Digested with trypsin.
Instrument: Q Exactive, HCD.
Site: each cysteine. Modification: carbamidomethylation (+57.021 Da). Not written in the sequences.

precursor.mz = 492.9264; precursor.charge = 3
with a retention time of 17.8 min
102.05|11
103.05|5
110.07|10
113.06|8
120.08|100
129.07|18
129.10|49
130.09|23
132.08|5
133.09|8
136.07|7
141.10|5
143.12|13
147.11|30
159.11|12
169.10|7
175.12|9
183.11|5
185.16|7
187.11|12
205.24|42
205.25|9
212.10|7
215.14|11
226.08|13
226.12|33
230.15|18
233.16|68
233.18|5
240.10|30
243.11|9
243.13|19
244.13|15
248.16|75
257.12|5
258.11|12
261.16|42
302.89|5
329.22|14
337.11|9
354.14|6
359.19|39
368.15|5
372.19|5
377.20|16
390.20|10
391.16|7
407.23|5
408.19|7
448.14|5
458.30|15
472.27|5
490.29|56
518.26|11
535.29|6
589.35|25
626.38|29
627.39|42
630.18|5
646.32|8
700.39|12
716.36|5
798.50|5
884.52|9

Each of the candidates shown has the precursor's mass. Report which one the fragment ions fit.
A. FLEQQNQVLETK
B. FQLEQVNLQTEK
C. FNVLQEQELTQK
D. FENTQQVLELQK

It is A, FLEQQNQVLETK. The counts of b and y ions that match are 9 for A, 4 for B, 1 for C and 2 for D.

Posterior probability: 99%
Annotated peaks: 147.11: y1, 248.16: y2, 377.20: y3, 490.29: y4, 589.35: y5, 261.16: b2, 390.20: b3, 518.26: b4, 646.32: b5, 129.10: y1-H2O, 130.09: y1-NH3, 230.15: y2-H2O, 359.19: y3-H2O, 472.27: y4-H2O, 700.39: y6-NH3, 407.23: y7-H2O(2+), 535.29: y9-H2O(2+), 372.19: b3-H2O, 233.16: a2, 215.14: internal-LE-CO, 240.10: internal-EQ-H2O, 243.11: internal-QN, 243.13: internal-LE, 257.12: internal-QQ, 258.11: internal-EQ, 102.05: Imm-E, 120.08: Imm-F